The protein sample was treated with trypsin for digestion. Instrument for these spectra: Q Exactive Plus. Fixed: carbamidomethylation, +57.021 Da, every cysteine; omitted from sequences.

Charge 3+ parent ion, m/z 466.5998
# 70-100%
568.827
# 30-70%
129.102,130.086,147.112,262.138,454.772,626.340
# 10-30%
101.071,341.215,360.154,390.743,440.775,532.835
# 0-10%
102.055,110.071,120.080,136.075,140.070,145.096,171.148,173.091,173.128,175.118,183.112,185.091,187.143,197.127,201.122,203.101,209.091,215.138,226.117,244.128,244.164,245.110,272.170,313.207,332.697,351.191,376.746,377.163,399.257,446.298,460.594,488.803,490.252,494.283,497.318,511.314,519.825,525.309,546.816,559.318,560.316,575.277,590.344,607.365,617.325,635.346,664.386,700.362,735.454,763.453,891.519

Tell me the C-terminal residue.
K, that is, lysine.

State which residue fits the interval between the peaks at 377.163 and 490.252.
Taking the difference yields 113.089, in agreement with leucine or isoleucine (L/I), residue mass 113.084.

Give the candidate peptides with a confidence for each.
RRPTLGVQLDDK
Confidence: confident, 99%

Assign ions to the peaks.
{"immonium Q": 101.071, "y1-H2O": 129.102, "y1-NH3": 130.086, "y1": 147.112, "internal TL-CO": 187.143, "internal TL-H2O": 197.127, "internal TL": 215.138, "y2-H2O": 244.128, "y2-NH3": 245.110, "y2": 262.138, "b2": 313.207, "b6-NH3^2": 332.697, "internal VQL": 341.215, "y3": 377.163, "b7^2": 390.743, "b8^2": 454.772, "precursor-H2O^3": 460.594, "y4": 490.252, "b4-NH3": 494.283, "b10-NH3^2": 560.316, "b10^2": 568.827, "b5-NH3": 607.365, "b11^2": 626.340, "b6-NH3": 664.386, "b7-NH3": 763.453, "b8-NH3": 891.519}